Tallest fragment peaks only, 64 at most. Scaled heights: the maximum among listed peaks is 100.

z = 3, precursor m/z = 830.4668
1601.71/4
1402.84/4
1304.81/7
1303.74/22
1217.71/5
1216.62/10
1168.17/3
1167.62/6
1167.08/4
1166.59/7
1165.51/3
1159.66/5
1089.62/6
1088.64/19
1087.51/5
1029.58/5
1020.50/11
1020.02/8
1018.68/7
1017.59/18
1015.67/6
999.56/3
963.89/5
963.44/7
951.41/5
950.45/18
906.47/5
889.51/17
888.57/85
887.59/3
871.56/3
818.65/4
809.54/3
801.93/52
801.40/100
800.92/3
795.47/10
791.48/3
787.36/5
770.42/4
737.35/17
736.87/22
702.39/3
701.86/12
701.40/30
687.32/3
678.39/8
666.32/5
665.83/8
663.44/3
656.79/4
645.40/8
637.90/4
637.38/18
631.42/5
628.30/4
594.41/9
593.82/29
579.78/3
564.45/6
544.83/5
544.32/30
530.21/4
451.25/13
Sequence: [TMTpro]-GTTVSAEHVSGAAEPLNLK[TMTpro]
Confidence: high, 99%
PTMs: a TMTpro tag on the N-terminus and a TMTpro tag on K19
Elemental formula: C96[13C]14H183N25[15N]4O35
Calculated monoisotopic mass: 2488.3782 Da
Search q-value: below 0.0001
Precursor neutral mass: 2488.379 Da
Order not fixed by the main ion series: G1-V4, S5-E7
Peak labels:
| m/z | ion |
|---|---|
| 451.25 | y1 |
| 544.32 | b8(2+) |
| 564.45 | y2 |
| 593.82 | b9(2+) |
| 628.30 | b10-H2O(2+) |
| 637.38 | b10(2+) |
| 645.40 | b4-H2O |
| 656.79 | b11-H2O(2+) |
| 663.44 | b4 |
| 665.83 | b11(2+) |
| 678.39 | y3 |
| 701.40 | b12(2+) |
| 736.87 | b13(2+) |
| 770.42 | y12(2+) |
| 791.48 | y4 |
| 801.40 | b14(2+) |
| 871.56 | y5-NH3 |
| 888.57 | y5 |
| 889.51 | y5 M+1 |
| 906.47 | b16(2+) |
| 950.45 | b7 |
| 951.41 | b7 M+1 |
| 999.56 | y6-H2O |
| 1017.59 | y6 |
| 1018.68 | y6 M+1 |
| 1020.50 | b18(2+) |
| 1087.51 | b8 |
| 1088.64 | y7 |
| 1089.62 | y7 M+1 |
| 1159.66 | y8 |
| 1216.62 | y9 |
| 1217.71 | y9 M+1 |
| 1303.74 | y10 |
| 1304.81 | y10 M+1 |
| 1402.84 | y11 |
| 1601.71 | b14 |

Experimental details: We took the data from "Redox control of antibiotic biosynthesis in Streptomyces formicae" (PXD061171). The biological material was derived from Streptomyces formicae. The sample: material: whole-cell biomass; medium: SFM agar; time: 5 days growth. The digest was prepared with trypsin. Instrument: Orbitrap Eclipse; fragmentation: CID. Low-resolution MS/MS; allow 0.5 m/z on fragment masses.